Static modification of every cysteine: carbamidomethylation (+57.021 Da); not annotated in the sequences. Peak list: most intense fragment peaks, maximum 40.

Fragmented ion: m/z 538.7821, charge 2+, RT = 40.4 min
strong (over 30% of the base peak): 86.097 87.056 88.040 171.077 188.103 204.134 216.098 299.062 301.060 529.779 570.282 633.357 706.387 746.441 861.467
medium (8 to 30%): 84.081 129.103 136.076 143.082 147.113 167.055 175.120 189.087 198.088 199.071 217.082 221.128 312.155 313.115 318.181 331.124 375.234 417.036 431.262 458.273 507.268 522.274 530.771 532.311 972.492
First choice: NTDITTNIGK (confidence 99%)
Modifications: none; Formula: C44H77N13O18; Theoretical neutral mass: 1075.5510 Da; Mass error: -1.2 ppm; Cleavages seen: 7 of 9; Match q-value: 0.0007; Protein: Cyp-31A3 (WBGene00101285, A0A2A6BYF7); Organism: Pristionchus pacificus; Observed mass: 1075.550 Da; Residues whose order the peaks leave open: N1-T2, N7-I8
Peak assignments:
immonium K-NH3: 84.081
immonium L/I: 86.097
a1: 87.056
immonium D: 88.040
y1-H2O: 129.103
y1: 147.113
a2: 188.103
internal TD-CO: 189.087
b2-H2O: 198.088
b2-NH3: 199.071
y2: 204.134
b2: 216.098
internal TD: 217.082
b3-H2O: 313.115
b3: 331.124
y4: 431.262
parent-H2O^2+: 529.779
y5: 532.311
y6: 633.357
y7: 746.441
y8: 861.467

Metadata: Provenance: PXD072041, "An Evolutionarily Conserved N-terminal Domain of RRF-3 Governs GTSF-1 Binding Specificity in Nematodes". Species in the dataset: Caenorhabditis briggsae and Pristionchus pacificus. The protein sample was treated with trypsin for digestion. The instrument was Q Exactive Plus, and the fragmentation method was HCD.